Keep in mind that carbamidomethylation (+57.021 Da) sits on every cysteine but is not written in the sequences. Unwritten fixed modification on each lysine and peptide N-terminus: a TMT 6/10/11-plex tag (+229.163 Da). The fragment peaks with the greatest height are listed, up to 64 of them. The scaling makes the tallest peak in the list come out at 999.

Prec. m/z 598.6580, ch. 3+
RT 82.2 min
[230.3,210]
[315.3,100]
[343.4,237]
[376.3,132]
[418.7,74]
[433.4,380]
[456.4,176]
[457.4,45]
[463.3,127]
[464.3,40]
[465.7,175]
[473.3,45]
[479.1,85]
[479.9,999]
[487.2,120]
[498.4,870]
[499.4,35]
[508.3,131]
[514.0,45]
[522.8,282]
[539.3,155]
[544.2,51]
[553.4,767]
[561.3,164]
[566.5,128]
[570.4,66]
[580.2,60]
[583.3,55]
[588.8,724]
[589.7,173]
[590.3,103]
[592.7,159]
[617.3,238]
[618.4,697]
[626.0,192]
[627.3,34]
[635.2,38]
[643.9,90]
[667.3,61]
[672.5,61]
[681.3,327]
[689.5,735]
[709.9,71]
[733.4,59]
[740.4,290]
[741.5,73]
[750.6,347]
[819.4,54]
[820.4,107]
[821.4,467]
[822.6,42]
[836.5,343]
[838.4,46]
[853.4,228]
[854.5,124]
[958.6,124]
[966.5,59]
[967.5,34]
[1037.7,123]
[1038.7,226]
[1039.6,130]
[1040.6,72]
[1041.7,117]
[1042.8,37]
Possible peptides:
1. YDLEAHFAGQGK	99%
Mass error: +0.4 ppm | Bond coverage: 9 of 11 | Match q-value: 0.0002 | Protein's organism: Paratrimastix pyriformis | Order not fixed by the main ion series: Y1-D2, L3-E4
Identified fragments:
376.3: y1
433.4: y2
561.3: y3
618.4: y4
689.5: y5
836.5: y6
418.7: y6^2
487.2: y7^2
522.8: y8^2
643.9: y10^2
508.3: b2
750.6: b4
821.4: b5
958.6: b6
479.9: b6^2
553.4: b7^2
588.8: b8^2
617.3: b9^2
681.3: b10^2
709.9: b11^2
592.7: p-H2O^3
822.6: b5 M+1

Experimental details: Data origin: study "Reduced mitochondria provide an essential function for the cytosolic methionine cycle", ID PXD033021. Taxonomy: Paratrimastix pyriformis. Recorded for this sample: material: cells; tmt channels: differential centrifugation subcellular fractions (LOPIT). Proteins were cut into peptides with trypsin. The mass spectrometer used was Orbitrap Fusion, with CID as the fragmentation method. Fragments were measured at unit resolution, so match them within 0.5 m/z.